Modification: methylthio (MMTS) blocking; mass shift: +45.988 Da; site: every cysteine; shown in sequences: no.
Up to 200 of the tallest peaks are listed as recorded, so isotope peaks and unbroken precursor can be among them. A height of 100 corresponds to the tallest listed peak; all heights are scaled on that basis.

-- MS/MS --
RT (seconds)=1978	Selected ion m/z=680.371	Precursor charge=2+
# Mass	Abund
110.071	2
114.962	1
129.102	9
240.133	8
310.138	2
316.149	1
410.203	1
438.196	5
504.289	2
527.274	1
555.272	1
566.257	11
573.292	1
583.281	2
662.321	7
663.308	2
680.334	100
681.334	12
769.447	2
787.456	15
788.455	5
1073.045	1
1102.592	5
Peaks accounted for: 787.456 is y7; 1102.592 is y10; 573.292 is b5; 129.102 is y1-H2O; 240.133 is b2-H2O; 555.272 is b5-H2O; 316.149 is int(SEV); 110.071 is imm. H; 788.455 is y7 M+1
ID: EKSEVPLGHVHK [low, 60%]

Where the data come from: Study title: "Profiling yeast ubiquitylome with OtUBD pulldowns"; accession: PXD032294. The sample under study is from Saccharomyces cerevisiae. Sample details: material: whole cell lysate, affinity pulldown eluate; medium: YPD; time: mid-exponential phase. enzyme=trypsin. Spectrometer: Q Exactive.